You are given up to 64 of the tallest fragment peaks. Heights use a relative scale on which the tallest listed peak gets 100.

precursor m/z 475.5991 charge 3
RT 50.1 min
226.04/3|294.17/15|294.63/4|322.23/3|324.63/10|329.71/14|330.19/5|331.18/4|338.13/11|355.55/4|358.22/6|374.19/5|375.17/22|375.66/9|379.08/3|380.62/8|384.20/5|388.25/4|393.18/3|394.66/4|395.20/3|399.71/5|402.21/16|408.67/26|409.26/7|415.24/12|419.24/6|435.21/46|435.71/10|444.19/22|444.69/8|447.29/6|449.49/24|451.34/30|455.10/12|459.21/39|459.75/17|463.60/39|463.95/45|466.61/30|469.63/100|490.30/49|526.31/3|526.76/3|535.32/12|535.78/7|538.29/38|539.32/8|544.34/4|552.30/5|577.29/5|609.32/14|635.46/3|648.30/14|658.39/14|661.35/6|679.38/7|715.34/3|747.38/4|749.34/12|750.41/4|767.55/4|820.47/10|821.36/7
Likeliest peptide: [+304.2071]-NAPAGTASLYR
Estimated confidence: 99%
Could also be: nothing close
Mods: a TMTpro tag on the N-terminus
Matched intensity: 50%
Observed mass: 1423.775 Da
Fragment matches: precursor-H2O+++ at 469.63; b(2) at 490.30; b(7)-H2O++ at 435.21; y(4) at 538.29; y(3) at 451.34; b(6)++ at 408.67; y(7)-H2O++ at 375.17; b(7)++ at 444.19; b(4) at 658.39; y(5) at 609.32; y(7)-H2O at 749.34; b(9)-H2O++ at 535.32; y(2) at 338.13; y(8)-H2O at 820.47; y(4) isotope at 539.32; y(8)-H2O isotope at 821.36; b(1) at 419.24; b(5)++ at 358.22; y(7)++ at 384.20; b(9)++ at 544.34; b(5) at 715.34

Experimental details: The sample material stems from Streptomyces formicae. Cleavage enzyme: trypsin. Instrument used: Orbitrap Eclipse. Fragmentation used: CID. The fragment scans are low resolution (about ±0.5 m/z).